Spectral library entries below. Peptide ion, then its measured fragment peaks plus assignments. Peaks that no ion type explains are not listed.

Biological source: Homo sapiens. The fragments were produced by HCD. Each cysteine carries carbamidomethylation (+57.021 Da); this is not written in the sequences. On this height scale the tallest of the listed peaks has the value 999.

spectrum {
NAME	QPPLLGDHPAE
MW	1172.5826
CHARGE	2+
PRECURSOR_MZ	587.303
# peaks
101.072 | 44 = a1
110.072 | 198 = immonium H
141.103 | 108 = int(PA-CO)
148.061 | 86 = y1
169.098 | 266 = int(PA)
183.150 | 878 = int(PL-CO)
198.125 | 90 = a2
208.109 | 999 = b2-H2O
209.094 | 564 = b2-NH3
211.145 | 325 = int(PL)
219.098 | 109 = y2
235.121 | 90 = int(HP)
306.146 | 439 = b3-NH3
310.116 | 269 = int(GDH)
316.152 | 685 = y3
324.230 | 46 = int(PLL)
419.231 | 265 = b4-NH3
420.724 | 147 = b8-H2O 2+
423.201 | 144 = int(LGDH)
435.200 | 117 = y4-H2O
453.212 | 131 = y4
474.746 | 287 = y9 2+
496.281 | 80 = int(PLLGD)
504.771 | 123 = b10-H2O 2+
523.273 | 68 = y10 2+
568.240 | 55 = y5
578.297 | 642 = precursor-H2O 2+
607.252 | 86 = y6-H2O
625.261 | 742 = y6
633.339 | 374 = int(PLLGDH)
703.381 | 204 = b7-H2O
738.346 | 533 = y7
840.441 | 330 = b8-H2O
851.429 | 180 = y8
930.475 | 58 = y9-H2O
948.484 | 927 = y9
}
Confidence: 0.99

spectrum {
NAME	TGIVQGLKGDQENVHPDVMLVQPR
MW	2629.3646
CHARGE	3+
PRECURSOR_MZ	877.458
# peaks
185.165 | 59 = int(IV-CO)
213.160 | 75 = int(IV)
228.134 | 46 = int(VQ)
244.165 | 82 = a3
272.159 | 243 = b3
371.232 | 57 = b4
400.226 | 58 = y3
499.293 | 52 = b5
527.789 | 54 = y9 2+
596.319 | 146 = y10 2+
662.320 | 93 = b13-NH3 2+
669.400 | 59 = b7
743.430 | 63 = y6
787.075 | 79 = y21 3+
788.906 | 148 = b15 2+
831.427 | 56 = y14 2+
871.787 | 85 = precursor-NH3 3+
917.449 | 214 = y16 2+
957.520 | 85 = y8
969.533 | 57 = b10
981.492 | 150 = y17 2+
1054.571 | 999 = y9
1066.550 | 217 = b20 2+
1122.068 | 117 = y20-NH3 2+
1130.581 | 87 = y20 2+
1180.105 | 59 = b22 2+
1191.625 | 154 = y10
1439.748 | 179 = b14
}
Confidence: 0.90

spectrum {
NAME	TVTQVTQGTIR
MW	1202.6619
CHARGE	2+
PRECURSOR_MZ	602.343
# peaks
101.072 | 191 = immonium Q
173.130 | 999 = a2
175.120 | 212 = y1
183.114 | 47 = b2-H2O
186.089 | 66 = int(QG)
201.124 | 471 = b2
212.105 | 80 = int(TQ-H2O)
228.136 | 46 = int(QV)
230.115 | 574 = int(TQ)
284.163 | 58 = b3-H2O
288.205 | 77 = y2
302.171 | 72 = b3
311.174 | 61 = int(VTQ-H2O)
329.183 | 130 = int(VTQ)
389.255 | 43 = y3
412.221 | 103 = b4-H2O
430.231 | 83 = b4
442.753 | 63 = y8-H2O 2+
446.274 | 214 = y4
493.276 | 42 = y9-H2O 2+
502.286 | 53 = y9 2+
574.334 | 151 = y5
593.333 | 94 = precursor-H2O 2+
675.382 | 826 = y6
774.452 | 728 = y7
885.484 | 79 = y8-NH3
902.512 | 290 = y8
1003.559 | 702 = y9
}
Confidence: 0.99